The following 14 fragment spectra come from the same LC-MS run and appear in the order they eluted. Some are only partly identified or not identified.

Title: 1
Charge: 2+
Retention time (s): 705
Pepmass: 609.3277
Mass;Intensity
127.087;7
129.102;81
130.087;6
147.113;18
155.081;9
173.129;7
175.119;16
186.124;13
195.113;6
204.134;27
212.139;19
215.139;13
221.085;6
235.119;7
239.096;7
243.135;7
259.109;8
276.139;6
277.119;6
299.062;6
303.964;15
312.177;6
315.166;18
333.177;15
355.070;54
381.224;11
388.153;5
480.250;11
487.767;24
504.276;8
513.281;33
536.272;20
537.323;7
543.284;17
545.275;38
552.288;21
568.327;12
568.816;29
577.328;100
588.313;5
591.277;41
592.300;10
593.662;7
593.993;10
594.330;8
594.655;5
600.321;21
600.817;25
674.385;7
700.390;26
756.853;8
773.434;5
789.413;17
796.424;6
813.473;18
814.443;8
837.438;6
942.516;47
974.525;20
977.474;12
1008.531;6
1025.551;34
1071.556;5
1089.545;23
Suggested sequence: KM(ox)EIYRPHK, probability 99%
PTMs: oxidation on M2; Precursor error: +1.8 ppm; Cleavages seen: 7 of 8; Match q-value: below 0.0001
Peak assignments:
129.10,y1-H2O
130.09,y1-NH3
147.11,y1
212.14,b2-CH4SO
259.11,b2-NH3
276.14,b2
381.22,y3
388.15,b3-NH3
513.28,y8-CH4SO++
536.27,b8++
537.32,y4
545.28,y8++
577.33,parent-CH4SO++
600.32,parent-H2O++
600.82,parent-NH3++
700.39,y5
773.43,b6-CH4SO
813.47,y6
837.44,b6
942.52,y7
1025.55,y8-CH4SO
1071.56,b8
1089.55,y8

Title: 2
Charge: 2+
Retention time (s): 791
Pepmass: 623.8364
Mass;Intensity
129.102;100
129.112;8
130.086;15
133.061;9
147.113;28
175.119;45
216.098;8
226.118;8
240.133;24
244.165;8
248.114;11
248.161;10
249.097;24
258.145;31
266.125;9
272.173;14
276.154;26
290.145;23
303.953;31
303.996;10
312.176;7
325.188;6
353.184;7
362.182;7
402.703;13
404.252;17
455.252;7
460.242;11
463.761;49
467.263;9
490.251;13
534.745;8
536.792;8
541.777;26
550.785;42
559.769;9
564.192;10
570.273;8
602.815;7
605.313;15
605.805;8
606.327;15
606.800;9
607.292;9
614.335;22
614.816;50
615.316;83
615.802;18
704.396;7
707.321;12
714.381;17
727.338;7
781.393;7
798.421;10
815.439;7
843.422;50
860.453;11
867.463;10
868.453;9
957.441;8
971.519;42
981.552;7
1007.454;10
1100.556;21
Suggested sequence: KQEQTVEKEK, probability 30% / QHLYVDKNTK selected as M+1, probability 30%
Peak assignments for the leading candidate:
129.10,y1-H2O
130.09,y1-NH3
147.11,y1
240.13,b2-NH3
258.15,y2-H2O
276.15,y2
404.25,y3
541.78,b9-H2O++
550.79,b9++
615.32,b5
714.38,b6
843.42,b7
971.52,b8
1100.56,b9

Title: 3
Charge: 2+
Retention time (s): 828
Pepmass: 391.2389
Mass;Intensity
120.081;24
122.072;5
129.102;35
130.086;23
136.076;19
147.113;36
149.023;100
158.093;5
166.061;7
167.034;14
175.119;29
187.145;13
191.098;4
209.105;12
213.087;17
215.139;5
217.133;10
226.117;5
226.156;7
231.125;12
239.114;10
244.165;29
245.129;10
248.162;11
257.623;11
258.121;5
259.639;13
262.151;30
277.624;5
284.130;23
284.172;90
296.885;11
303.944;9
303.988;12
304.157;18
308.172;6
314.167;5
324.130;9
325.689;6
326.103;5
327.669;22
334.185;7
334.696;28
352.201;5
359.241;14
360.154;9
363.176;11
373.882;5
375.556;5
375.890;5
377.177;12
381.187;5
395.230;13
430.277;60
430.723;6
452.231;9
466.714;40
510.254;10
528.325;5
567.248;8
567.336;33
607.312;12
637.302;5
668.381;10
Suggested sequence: LTHALAR, probability 95%
PTMs: none; Precursor error: +3.4 ppm; Cleavages seen: 5 of 6; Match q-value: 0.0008; Species: Homo sapiens
Peak assignments:
158.09,y1-NH3
175.12,y1
187.15,a2
215.14,b2
284.17,y5++
325.69,y6-H2O++
334.19,b3-H2O
334.70,y6++
352.20,b3
359.24,y3
430.28,y4
567.34,y5
668.38,y6

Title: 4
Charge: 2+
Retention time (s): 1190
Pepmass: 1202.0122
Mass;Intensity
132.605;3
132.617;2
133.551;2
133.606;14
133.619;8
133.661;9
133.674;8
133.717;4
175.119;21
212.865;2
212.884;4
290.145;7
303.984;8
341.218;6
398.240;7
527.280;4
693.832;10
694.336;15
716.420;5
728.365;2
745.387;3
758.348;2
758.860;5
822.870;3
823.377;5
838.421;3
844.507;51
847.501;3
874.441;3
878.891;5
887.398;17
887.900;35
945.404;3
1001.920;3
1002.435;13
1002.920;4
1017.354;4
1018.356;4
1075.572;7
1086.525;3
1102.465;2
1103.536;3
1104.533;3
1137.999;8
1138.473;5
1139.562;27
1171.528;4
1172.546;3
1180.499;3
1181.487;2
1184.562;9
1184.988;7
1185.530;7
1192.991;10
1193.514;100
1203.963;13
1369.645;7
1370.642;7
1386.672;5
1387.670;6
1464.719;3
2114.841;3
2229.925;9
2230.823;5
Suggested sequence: EAAENDEEEPGEATGEAVREDR, probability 90%
PTMs: none; Precursor error: -0.3 ppm; Cleavages seen: 10 of 21; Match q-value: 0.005; Species: Homo sapiens
Peak assignments:
175.12,y1
290.15,y2
693.83,y13++
694.34,y13++ isotope
728.37,y6-NH3
745.39,y6
758.35,y14++
822.87,y15++
823.38,y15++ isotope
874.44,y7
878.89,y16-NH3++
887.40,y16++
887.90,y16++ isotope
1001.92,y18++
1017.35,b9
1018.36,b9 isotope
1086.53,y10-NH3
1103.54,y10
1104.53,y10 isotope
1192.99,parent-H2O++
1193.51,parent-NH3++
1369.65,y13-NH3
1370.64,y13-NH3 isotope
1386.67,y13
1387.67,y13 isotope
2114.84,y19-NH3

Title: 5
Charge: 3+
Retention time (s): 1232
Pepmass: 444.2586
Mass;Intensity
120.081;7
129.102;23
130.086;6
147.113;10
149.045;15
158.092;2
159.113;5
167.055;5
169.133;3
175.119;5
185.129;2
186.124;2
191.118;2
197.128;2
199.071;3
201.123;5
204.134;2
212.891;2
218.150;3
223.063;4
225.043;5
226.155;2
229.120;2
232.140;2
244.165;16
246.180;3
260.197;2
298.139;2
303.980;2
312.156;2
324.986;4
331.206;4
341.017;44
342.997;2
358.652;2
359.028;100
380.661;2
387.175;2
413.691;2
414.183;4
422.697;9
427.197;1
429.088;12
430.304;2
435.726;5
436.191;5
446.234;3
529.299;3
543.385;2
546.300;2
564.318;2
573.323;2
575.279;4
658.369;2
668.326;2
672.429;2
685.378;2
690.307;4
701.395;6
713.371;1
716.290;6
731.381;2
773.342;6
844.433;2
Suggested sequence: GKESEKELALVK, probability 90%
PTMs: none; Precursor error: +2.7 ppm; Cleavages seen: 6 of 11; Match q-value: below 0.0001; Species: Homo sapiens
Peak assignments:
129.10,y1-H2O
130.09,y1-NH3
147.11,y1
186.12,b2
246.18,y2
298.14,b3-NH3
430.30,y4
543.39,y5
564.32,y10-H2O++
573.32,y10++
672.43,y6

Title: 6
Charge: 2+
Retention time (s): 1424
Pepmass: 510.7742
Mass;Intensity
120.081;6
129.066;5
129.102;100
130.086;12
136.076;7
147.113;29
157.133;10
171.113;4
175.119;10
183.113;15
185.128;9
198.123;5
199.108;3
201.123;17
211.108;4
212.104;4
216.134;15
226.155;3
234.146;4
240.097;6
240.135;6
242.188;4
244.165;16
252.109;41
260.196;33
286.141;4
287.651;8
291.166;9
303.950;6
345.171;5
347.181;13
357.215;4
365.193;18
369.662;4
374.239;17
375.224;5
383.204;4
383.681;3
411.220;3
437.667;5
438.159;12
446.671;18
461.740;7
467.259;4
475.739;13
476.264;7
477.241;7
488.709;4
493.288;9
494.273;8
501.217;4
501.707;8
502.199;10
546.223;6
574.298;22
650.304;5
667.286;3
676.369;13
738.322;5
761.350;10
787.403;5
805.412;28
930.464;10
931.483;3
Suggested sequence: SKEGMIDIK, probability 99%
PTMs: none; Precursor error: +1.7 ppm; Cleavages seen: 6 of 8; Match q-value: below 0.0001; Species: Homo sapiens
Peak assignments:
129.10,y1-H2O
130.09,y1-NH3
147.11,y1
198.12,b2-H2O
199.11,b2-NH3
216.13,b2
242.19,y2-H2O
260.20,y2
357.22,y3-H2O
375.22,y3
467.26,y8++
676.37,y6
761.35,b7
787.40,y7-H2O
805.41,y7

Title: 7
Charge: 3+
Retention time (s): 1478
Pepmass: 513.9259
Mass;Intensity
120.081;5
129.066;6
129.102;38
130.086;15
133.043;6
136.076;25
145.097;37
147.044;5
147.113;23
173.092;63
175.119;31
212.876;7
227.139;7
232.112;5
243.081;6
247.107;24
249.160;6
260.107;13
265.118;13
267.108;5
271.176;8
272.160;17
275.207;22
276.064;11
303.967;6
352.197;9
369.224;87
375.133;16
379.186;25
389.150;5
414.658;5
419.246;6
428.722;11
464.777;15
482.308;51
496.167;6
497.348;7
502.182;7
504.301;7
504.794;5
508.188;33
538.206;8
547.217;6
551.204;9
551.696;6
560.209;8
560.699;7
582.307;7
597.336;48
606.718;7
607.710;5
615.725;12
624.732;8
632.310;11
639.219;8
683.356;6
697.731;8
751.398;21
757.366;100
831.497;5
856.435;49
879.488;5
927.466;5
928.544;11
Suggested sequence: LYHEADKTYMLR, probability 90%
PTMs: none; Precursor error: +0.5 ppm; Cleavages seen: 5 of 11; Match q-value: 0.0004; Species: Homo sapiens
Peak assignments:
136.08,imm(Y)
175.12,y1
249.16,a2
271.18,y2-NH3
419.25,y3
582.31,y4
632.31,y10++
683.36,y5
Looks chimeric with: TAVC(cam)DIPPR (2+, m/z 514.76): b2 173.09, b3 272.16, y3 369.22, y4 482.31, b5 547.22, y5 597.34, y6 757.37, y7 856.44, y8 927.47

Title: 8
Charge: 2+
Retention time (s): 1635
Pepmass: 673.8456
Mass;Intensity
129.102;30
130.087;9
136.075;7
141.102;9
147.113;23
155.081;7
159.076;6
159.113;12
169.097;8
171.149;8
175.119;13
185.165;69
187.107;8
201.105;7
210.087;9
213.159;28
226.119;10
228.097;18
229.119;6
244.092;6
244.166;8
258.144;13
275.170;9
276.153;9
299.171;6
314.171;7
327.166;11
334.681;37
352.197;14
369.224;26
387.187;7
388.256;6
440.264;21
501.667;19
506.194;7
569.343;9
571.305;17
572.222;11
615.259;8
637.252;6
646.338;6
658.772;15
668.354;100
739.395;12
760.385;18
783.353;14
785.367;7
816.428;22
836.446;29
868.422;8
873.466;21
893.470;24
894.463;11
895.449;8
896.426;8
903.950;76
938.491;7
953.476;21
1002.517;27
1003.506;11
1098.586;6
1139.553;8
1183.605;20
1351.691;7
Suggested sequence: ASSVEINEEIQK, probability 99%
PTMs: none; Precursor error: +3.1 ppm; Cleavages seen: 8 of 11; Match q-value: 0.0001; Species: Homo sapiens
Peak assignments:
129.10,y1-H2O
130.09,y1-NH3
147.11,y1
159.08,b2
228.10,b3-H2O
258.14,y2-NH3
275.17,y2
327.17,b4-H2O
388.26,y3
646.34,y5
760.39,y6
873.47,y7
1002.52,y8
Looks chimeric with: IVAERPGTNSTGPAPMAPPR (3+, m/z 673.69): y1 175.12, b2 213.16, y3 369.22, y4 440.26, b5 569.34, y5 571.31, y6 668.35, y7 739.40, y8 836.45, y9 893.47, b12 1183.61, b14 1351.69

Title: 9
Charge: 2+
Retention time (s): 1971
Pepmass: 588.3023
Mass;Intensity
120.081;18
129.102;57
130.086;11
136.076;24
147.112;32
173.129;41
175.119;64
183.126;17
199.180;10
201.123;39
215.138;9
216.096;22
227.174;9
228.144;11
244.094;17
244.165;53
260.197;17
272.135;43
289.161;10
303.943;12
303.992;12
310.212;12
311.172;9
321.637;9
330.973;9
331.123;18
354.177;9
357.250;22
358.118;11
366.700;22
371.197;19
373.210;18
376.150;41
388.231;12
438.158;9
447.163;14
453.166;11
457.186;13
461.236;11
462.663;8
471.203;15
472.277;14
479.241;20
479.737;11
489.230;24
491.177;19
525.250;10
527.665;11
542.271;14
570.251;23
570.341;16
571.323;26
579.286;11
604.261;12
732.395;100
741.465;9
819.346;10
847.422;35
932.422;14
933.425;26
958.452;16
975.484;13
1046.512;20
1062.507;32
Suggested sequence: LSQDPYDLPK, probability 99%
PTMs: none; Precursor error: +2.6 ppm; Cleavages seen: 8 of 9; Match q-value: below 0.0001; Species: Homo sapiens
Peak assignments:
129.10,y1-H2O
130.09,y1-NH3
136.08,imm(Y)
147.11,y1
173.13,a2
201.12,b2
216.10,int(SQ)
244.09,int(QD)
244.17,y2
311.17,b3-H2O
331.12,int(SQD)
357.25,y3
366.70,y6++
376.15,int(DPY)
472.28,y4
479.24,y8-H2O++
479.74,y8-NH3++
491.18,int(DPYD)
579.29,parent-H2O++
732.40,y6
819.35,b7
847.42,y7
932.42,b8
958.45,y8-NH3
975.48,y8
1062.51,y9

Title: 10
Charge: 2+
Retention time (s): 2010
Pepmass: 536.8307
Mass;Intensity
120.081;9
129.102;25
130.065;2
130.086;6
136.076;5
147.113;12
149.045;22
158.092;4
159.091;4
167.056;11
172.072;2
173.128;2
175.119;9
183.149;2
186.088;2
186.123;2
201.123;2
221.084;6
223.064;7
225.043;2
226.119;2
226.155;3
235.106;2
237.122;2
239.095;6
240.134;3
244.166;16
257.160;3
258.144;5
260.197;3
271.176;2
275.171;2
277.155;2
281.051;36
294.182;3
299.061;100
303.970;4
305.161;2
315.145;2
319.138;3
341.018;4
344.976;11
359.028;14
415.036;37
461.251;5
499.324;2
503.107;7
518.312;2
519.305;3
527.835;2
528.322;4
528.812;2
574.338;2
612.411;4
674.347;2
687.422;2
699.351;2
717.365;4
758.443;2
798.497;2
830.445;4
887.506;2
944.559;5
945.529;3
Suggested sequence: KGTVLIWQK, probability 90%
PTMs: none; Precursor error: +2.6 ppm; Cleavages seen: 7 of 8; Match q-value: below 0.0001; Species: Homo sapiens
Peak assignments:
129.10,y1-H2O
130.09,y1-NH3
147.11,y1
159.09,imm(W)
186.12,b2
257.16,y2-H2O
258.14,y2-NH3
275.17,y2
461.25,y3
499.32,b5
528.32,parent-NH3++
574.34,y4
612.41,b6
687.42,y5
798.50,b7
944.56,y8

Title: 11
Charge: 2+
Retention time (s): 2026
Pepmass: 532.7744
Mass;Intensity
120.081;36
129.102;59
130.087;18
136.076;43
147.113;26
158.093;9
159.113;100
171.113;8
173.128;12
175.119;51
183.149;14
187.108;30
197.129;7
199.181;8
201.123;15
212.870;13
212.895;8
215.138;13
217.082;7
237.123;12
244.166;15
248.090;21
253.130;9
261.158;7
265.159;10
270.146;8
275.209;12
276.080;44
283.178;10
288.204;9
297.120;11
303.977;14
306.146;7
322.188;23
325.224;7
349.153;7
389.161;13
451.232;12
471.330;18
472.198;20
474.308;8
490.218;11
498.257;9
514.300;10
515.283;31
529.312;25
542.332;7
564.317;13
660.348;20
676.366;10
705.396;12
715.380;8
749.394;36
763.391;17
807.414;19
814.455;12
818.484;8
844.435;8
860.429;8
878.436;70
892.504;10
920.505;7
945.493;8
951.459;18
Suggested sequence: LGMSSDLVSR, probability 90%
PTMs: none; Precursor error: +1.0 ppm; Cleavages seen: 6 of 9; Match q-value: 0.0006; Species: Homo sapiens
Peak assignments:
158.09,y1-NH3
171.11,b2
175.12,y1
474.31,y4
676.37,y6
763.39,y7
951.46,y9

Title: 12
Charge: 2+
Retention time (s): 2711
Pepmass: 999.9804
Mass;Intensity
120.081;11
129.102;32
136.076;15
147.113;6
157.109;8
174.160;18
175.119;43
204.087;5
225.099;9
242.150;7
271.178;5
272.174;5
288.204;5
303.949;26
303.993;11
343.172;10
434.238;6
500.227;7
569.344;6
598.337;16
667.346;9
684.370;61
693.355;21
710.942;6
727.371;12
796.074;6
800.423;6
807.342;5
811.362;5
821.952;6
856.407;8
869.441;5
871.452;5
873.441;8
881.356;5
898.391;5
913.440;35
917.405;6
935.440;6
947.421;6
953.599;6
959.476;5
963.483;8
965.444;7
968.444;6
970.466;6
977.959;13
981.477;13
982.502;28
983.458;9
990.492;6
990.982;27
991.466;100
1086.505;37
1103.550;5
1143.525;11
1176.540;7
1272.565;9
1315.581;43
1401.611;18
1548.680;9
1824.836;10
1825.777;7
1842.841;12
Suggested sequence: RGEIIDNDTEEEFYLR, probability 99%
PTMs: none; Precursor error: +6.6 ppm; Cleavages seen: 11 of 15; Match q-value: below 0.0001; Species: Homo sapiens
Peak assignments:
120.08,imm(F)
136.08,imm(Y)
157.11,y1-H2O
175.12,y1
271.18,y2-NH3
288.20,y2
343.17,b3
434.24,y3-NH3
569.34,b5
598.34,y4
667.35,b6-NH3
684.37,b6
727.37,y5
856.41,y6
913.44,b8
968.44,y7-NH3
990.98,parent-H2O++
991.47,parent-NH3++
1086.51,y8
1143.53,b10
1272.57,b11
1315.58,y10
1401.61,b12
1548.68,b13
1824.84,b15
1842.84,y15

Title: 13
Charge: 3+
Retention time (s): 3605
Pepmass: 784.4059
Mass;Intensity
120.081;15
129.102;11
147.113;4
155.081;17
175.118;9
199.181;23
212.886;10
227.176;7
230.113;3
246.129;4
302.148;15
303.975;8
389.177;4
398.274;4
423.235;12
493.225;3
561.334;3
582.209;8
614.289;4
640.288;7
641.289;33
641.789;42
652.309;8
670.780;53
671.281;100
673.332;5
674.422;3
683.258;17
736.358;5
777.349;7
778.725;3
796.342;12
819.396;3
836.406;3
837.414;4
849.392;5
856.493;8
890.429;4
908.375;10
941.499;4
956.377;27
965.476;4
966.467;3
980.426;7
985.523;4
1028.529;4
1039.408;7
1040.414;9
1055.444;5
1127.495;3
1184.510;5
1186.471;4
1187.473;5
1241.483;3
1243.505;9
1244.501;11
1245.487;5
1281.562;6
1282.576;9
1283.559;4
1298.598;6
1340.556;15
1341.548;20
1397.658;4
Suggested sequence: KGLVYIQQTDDSLIHFC(cam)WK, probability 90%
PTMs: carbamidomethylation on C17; Precursor error: +7.6 ppm; Cleavages seen: 8 of 18; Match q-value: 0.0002; Species: Homo sapiens
Peak assignments:
120.08,imm(F)
129.10,y1-H2O
147.11,y1
389.18,y5++
398.27,b4
493.23,y3
561.33,b5
640.29,y4
674.42,b6
777.35,y5
778.73,parent-NH3+++
890.43,y6
Looks chimeric with: KPESFFTQFDAVC(cam)LTC(cam)C(cam)SR (3+, m/z 785.02): y1 175.12, y4 582.21, y5 683.26, y6 796.34, b7 837.41, y7 956.38, y8 1055.44, b11 1298.60

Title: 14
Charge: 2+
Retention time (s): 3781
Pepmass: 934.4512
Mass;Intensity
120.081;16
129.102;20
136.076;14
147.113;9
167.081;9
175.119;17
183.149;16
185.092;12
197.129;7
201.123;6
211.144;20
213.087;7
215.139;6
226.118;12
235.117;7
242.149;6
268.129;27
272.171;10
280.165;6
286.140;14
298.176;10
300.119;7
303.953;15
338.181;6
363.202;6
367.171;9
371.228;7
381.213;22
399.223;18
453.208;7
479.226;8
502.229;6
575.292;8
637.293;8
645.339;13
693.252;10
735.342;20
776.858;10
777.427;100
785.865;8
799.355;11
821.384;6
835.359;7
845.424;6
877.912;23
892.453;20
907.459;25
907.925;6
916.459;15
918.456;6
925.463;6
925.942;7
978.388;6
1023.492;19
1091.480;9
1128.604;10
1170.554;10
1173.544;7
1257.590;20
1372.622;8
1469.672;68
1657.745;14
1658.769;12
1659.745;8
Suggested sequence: IPSTPDSFMDPASALYR, probability 99%
PTMs: none; Precursor error: +3.0 ppm; Cleavages seen: 12 of 16; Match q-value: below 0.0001; Species: Homo sapiens
Peak assignments:
120.08,imm(F)
136.08,imm(Y)
167.08,int(PS-H2O)
175.12,y1
183.15,a2
185.09,int(PS)
211.14,b2
213.09,int(PD)
268.13,int(PST-H2O)
280.17,b3-H2O
286.14,int(PST)
298.18,b3
300.12,int(PDS)
338.18,y2
371.23,a4
381.21,b4-H2O
399.22,b4
693.25,int(PDSFMD)
735.34,y13++
776.86,y14-H2O++
777.43,y7
785.87,y14++
877.91,y16++
892.45,y8
925.94,parent-NH3++
1023.49,y9
1091.48,b10
1170.55,y10
1257.59,y11
1372.62,y12
1469.67,y13
1657.75,y15

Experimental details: The sample was obtained from Homo sapiens. Sample details: run type: blank. Digest: trypsin. MS/MS on Q Exactive HF, fragmentation by HCD.